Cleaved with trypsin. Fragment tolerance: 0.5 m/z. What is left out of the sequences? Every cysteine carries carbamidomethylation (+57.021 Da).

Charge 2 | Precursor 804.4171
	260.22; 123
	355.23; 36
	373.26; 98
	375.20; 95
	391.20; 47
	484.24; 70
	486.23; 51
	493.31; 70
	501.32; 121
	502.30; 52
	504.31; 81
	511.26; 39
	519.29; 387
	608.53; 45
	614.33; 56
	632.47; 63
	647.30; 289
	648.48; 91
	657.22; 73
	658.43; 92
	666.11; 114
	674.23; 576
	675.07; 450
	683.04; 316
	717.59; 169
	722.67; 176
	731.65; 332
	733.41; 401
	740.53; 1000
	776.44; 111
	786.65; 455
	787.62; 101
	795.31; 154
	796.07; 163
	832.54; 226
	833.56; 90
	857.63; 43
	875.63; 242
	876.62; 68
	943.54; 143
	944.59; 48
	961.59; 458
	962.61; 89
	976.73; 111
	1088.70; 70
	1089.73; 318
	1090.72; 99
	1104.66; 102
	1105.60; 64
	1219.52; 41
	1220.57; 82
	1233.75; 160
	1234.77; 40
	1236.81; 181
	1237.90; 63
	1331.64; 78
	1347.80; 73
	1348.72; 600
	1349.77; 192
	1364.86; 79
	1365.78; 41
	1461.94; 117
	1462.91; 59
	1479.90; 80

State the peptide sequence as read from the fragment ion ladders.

The 2+ precursor ion, m/z 804.4171, has neutral mass 1606.820 Da.

The y-ion series, read from the C-terminus, with a start of 19.018 (water plus a proton):
y2 260.22: +241.20 = a mass that would fit K/Q + L/I
y3 375.20: +114.98 = D
y4 504.31: +129.11 = E
y5 632.47: +128.16 = K/Q
y6 733.41: +100.94 = T
y7 832.54: +99.13 = V
y8 961.59: +129.05 = E
y9 1089.73: +128.14 = K/Q
y10 1236.81: +147.08 = F
y11 1364.86: +128.05 = K/Q
y12 1479.90: +115.04 = D
Difference between MH+ and the last y ion: 127.93 = K/Q

The b series is read from the N-terminus and starts from a proton (1.007):
b ion 519.29: +518.28 = an unassigned stretch
b ion 647.30: +128.01 = K/Q
b ion 776.44: +129.14 = E
b ion 875.63: +99.19 = V
b ion 976.73: +101.10 = T
b ion 1104.66: +127.93 = K/Q
b ion 1233.75: +129.09 = E
b ion 1348.72: +114.97 = D
b ion 1461.94: +113.22 = L/I
Step from the final b ion to the whole peptide (MH+ - H2O): 127.88 = K/Q

The spectrum is assigned to KDQFKEVTQEDLK, calculated mass 1606.820 Da. The steps do not tell L from I or K from Q, so the letters chosen there are not shown by the ladders.

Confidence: 99%
Annotation: 260.22 y2+ | 375.20 y3+ | 504.31 y4+ | 632.47 y5+ | 733.41 y6+ | 832.54 y7+ | 961.59 y8+ | 1089.73 y9+ | 1236.81 y10+ | 1364.86 y11+ | 683.04 y11++ | 1479.90 y12+ | 740.53 y12++ | 519.29 b4+ | 647.30 b5+ | 776.44 b6+ | 875.63 b7+ | 976.73 b8+ | 1104.66 b9+ | 1233.75 b10+ | 1348.72 b11+ | 1461.94 b12+ | 486.23 y4-H2O+ | 614.33 y5-H2O+ | 943.54 y8-H2O+ | 1347.80 y11-NH3+ | 355.23 b3-NH3+ | 501.32 b4-H2O+ | 857.63 b7-H2O+ | 1331.64 b11-NH3+ | 731.65 b12++ or y12-H2O++ | 795.31 p-H2O++ | 648.48 b5+ M+1 | 833.56 y7+ M+1 | 876.62 b7+ M+1 | 962.61 y8+ M+1 | 1090.72 y9+ M+1 | 1105.60 b9+ M+1 | 1234.77 b10+ M+1 | 1237.90 y10+ M+1 | 1349.77 b11+ M+1 | 1365.78 y11+ M+1